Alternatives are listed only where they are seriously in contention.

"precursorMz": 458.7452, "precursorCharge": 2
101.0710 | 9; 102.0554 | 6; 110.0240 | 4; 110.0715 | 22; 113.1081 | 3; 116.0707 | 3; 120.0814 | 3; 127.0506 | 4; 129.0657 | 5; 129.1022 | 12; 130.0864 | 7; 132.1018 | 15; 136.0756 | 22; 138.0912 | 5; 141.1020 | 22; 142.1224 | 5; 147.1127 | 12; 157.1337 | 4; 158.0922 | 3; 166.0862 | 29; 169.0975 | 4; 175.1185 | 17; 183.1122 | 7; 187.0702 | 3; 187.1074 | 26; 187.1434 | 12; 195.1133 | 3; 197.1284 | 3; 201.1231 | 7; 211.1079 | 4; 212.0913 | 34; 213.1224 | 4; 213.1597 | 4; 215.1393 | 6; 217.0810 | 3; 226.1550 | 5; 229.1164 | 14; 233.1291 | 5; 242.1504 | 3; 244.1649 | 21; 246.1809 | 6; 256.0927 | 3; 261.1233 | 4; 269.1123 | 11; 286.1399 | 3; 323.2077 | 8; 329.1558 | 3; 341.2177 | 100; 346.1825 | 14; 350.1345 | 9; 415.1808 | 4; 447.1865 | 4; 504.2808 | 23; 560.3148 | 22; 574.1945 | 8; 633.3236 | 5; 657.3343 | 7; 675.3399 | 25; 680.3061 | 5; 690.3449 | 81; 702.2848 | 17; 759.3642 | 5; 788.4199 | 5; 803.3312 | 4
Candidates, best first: {"GALDTLGNR": 0.99}
Molecular formula: C37H65N13O14
Precursor mass error: -1.7 ppm
Matched intensity: 15%
Precursor neutral mass: 915.476 Da
Explained peaks: 675.3399 = y_6, 560.3148 = y_5, 175.1185 = y_1, 346.1825 = y_3, 101.0710 = a_2, 657.3343 = y_6-H2O, 129.0657 = b_2, 788.4199 = y_7, 158.0922 = y_1-NH3, 329.1558 = y_3-NH3, 242.1504 = b_3

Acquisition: Proteins were digested with trypsin. For these measurements the instrument was Q Exactive HF and fragmentation was done by HCD.